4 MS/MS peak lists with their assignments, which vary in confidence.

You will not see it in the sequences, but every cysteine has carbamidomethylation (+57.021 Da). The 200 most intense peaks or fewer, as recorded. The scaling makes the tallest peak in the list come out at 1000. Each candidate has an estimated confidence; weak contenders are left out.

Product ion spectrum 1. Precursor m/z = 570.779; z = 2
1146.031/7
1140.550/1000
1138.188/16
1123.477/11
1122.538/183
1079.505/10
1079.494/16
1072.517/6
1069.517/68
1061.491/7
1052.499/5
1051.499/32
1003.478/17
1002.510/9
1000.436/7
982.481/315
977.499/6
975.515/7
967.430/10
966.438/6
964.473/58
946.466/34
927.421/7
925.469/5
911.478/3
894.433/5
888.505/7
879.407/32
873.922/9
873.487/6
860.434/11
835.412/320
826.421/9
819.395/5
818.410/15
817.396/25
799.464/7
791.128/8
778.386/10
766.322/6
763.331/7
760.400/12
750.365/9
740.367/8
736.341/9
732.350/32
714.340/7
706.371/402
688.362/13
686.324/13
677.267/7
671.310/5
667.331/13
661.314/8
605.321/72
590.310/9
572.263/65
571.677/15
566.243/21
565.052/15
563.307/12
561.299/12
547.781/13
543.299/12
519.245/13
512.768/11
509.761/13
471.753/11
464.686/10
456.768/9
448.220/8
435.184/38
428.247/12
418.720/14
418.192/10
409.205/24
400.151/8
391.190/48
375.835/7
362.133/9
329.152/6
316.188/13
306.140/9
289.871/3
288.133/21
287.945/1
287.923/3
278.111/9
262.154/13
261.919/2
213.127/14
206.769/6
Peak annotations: 262.154 (y2+) | 288.133 (b3-H2O+) | 306.140 (b3+) | 316.188 (internal TK[hydroxyisobutyryl]) | 391.190 (y3+) | 409.205 (y6-H2O++) | 435.184 (b4+) | 605.321 (y4+) | 688.362 (y5-H2O+) | 706.371 (y5+) | 732.350 (b6-H2O+) | 750.365 (b6+) | 817.396 (y6-H2O+) | 835.412 (y6+) | 879.407 (b7+) | 964.473 (y7-H2O+) | 966.438 (b8+) | 982.481 (y7+) | 1051.499 (y8-H2O+) | 1052.499 (y8-H2O+ isotope) | 1069.517 (y8+) | 1140.550 (p+)
Best candidate: ASFETK[hydroxyisobutyryl]ESR (90%)
Bond coverage: 8 of 8

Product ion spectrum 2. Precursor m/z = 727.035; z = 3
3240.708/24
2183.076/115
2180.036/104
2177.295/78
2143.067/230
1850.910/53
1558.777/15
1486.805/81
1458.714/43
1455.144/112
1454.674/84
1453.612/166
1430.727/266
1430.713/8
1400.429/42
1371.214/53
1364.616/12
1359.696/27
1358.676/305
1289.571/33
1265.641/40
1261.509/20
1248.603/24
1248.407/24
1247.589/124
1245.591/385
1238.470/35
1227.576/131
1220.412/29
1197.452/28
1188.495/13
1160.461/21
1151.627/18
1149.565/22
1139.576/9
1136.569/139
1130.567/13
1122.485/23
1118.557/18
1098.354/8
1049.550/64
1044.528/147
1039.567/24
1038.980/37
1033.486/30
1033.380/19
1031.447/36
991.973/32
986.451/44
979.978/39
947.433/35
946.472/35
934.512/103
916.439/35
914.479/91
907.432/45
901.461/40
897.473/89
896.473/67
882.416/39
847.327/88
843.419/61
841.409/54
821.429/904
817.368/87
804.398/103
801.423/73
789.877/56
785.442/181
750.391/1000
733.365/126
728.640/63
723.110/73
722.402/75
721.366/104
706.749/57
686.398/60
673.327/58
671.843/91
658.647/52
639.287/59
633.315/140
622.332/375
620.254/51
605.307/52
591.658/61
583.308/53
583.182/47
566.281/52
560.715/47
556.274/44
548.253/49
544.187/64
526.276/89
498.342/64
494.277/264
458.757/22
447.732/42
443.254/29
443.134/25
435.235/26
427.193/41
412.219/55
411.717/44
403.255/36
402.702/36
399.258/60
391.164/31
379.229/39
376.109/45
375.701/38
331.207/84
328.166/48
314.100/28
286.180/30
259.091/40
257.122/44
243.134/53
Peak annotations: 331.207 (y3+) | 375.701 (y6++) | 399.258 (b3+) | 402.702 (y7-NH3++) | 494.277 (y4+) | 605.307 (y5-NH3+) | 622.332 (y5+) | 633.315 (y11++) | 721.366 (p-NH3+++) | 733.365 (y6-NH3+) | 750.391 (y6+) | 785.442 (b7+) | 804.398 (y7-NH3+) | 821.429 (y7+) | 843.419 (b15++) | 882.416 (y16-NH3++) | 896.473 (b8-H2O+) | 897.473 (b8-NH3+) | 914.479 (b8+) | 916.439 (b16-NH3++) | 934.512 (y8+) | 1049.550 (y9+) | 1118.557 (y10-H2O+) | 1130.567 (b10+) | 1136.569 (y10+) | 1227.576 (b11-H2O+) | 1245.591 (b11+) | 1247.589 (y11-H2O+) | 1248.603 (y11-H2O+ isotope) | 1358.676 (b12+)
Best candidate: LAK[hydroxyisobutyryl]VDATEESDLAQQYGVR (65%) or anything else (35%)

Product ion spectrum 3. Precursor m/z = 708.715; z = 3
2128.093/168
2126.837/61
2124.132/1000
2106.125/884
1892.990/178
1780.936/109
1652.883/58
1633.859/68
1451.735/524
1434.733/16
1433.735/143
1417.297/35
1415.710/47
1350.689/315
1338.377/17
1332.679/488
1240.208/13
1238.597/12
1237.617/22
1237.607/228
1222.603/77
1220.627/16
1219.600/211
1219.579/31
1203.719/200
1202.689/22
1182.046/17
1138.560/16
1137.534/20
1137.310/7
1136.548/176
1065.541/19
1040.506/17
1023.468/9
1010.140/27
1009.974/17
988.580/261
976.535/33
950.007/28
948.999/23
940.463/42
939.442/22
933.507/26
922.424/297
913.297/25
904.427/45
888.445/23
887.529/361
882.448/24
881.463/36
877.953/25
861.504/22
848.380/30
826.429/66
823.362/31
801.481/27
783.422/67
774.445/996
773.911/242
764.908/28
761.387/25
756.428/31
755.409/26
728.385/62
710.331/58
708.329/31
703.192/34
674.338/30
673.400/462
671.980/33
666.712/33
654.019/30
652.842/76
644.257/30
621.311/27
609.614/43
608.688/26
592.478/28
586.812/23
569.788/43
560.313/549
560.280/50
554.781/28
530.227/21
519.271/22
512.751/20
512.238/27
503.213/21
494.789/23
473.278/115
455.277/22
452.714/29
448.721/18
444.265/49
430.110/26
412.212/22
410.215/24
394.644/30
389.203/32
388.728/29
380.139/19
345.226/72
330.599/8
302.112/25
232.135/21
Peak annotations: 345.226 (y3+) | 444.265 (y8++) | 452.714 (b9-H2O++) | 473.278 (y4+) | 494.789 (y9++) | 560.280 (b10-NH3++) | 560.313 (y5+) | 621.311 (b6+) | 673.400 (y6+) | 756.428 (y7-H2O+) | 773.911 (b14-H2O++) | 774.445 (y7+) | 823.362 (b8+) | 826.429 (b15++) | 881.463 (b16-H2O++) | 887.529 (y8+) | 904.427 (b9-H2O+) | 922.424 (b9+) | 988.580 (y9+) | 1136.548 (b10+) | 1202.689 (y10+) | 1219.600 (b11-H2O+) | 1237.607 (b11+) | 1332.679 (b12-H2O+) | 1350.689 (b12+) | 1433.735 (b13-H2O+) | 1434.733 (b13-H2O+ isotope) | 1451.735 (b13+) | 1633.859 (b15-H2O+) | 1892.990 (b17+) | 2124.132 (p+)
Best candidate: GLTHPDDSVK[hydroxyisobutyryl]TLTLSQIGR (90%)
Bond coverage: 11 of 18

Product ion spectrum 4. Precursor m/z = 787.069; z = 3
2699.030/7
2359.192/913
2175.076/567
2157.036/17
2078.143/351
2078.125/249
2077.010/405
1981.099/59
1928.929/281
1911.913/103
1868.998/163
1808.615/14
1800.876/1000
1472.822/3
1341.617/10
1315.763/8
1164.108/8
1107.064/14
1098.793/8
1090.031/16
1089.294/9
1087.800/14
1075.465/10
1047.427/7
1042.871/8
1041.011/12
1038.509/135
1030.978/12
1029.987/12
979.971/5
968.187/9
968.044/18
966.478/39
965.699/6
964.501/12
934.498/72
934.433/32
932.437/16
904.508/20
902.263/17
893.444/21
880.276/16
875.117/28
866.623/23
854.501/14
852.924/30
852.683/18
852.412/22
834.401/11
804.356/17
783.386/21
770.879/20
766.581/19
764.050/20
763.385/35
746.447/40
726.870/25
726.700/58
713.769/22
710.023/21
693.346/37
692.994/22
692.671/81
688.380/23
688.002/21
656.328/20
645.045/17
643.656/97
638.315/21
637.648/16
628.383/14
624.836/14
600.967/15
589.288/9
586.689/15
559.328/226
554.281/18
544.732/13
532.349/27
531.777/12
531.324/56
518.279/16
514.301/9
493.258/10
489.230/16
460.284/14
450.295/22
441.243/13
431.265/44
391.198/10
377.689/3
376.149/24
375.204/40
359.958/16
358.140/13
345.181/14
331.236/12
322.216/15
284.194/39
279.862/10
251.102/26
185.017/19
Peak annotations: 284.194 (b3+) | 375.204 (internal VFQ) | 431.265 (b4+) | 559.328 (b5+) | 692.671 (y16+++) | 763.385 (y18+++) | 804.356 (y6+) | 852.412 (y13++) | 932.437 (y7+) | 1029.987 (y16-NH3++) | 1038.509 (y16++) | 1800.876 (y14+) | 1911.913 (y15-NH3+) | 1928.929 (y15+) | 2157.036 (y17-H2O+) | 2175.076 (y17+) | 2359.192 (p+)
Best candidate: ALVFQPVTELK[hydroxyisobutyryl]DQTDFEHR (35%) or anything else (65%)

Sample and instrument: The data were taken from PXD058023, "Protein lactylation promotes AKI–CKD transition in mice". The sample originates from Mus musculus. Digested with trypsin. Instrument for these spectra: timsTOF Pro. Where isotope peaks gave a fragment's charge, it was converted to its singly charged m/z.